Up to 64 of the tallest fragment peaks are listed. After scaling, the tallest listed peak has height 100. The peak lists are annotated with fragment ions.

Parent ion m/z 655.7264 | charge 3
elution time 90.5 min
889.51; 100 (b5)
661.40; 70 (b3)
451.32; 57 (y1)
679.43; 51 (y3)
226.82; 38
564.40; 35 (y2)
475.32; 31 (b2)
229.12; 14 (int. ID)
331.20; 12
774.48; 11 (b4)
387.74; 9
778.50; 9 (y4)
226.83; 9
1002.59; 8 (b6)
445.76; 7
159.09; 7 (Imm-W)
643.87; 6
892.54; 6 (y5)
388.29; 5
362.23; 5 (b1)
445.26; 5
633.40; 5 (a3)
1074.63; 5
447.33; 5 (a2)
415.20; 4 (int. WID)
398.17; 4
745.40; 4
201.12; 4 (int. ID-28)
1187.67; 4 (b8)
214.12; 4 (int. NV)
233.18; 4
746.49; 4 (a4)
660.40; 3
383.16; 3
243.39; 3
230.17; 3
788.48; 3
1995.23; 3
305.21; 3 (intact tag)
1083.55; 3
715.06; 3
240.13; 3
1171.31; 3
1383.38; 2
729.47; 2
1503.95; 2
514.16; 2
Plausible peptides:
1. (+304.21)-GLWIDLANVDIK(+304.21) [99%]
Chemical formula: C79[13C]14H151N17[15N]4O24
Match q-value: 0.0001
Species: Bdellovibrio bacteriovorus
Measured neutral mass: 1964.157 Da

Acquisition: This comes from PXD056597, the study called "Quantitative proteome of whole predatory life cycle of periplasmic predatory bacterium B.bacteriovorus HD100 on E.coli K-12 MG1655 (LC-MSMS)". The sample was taken from Bdellovibrio bacteriovorus HD100. Peptides were produced with trypsin as the protease. The spectra were recorded on Orbitrap Fusion Lumos.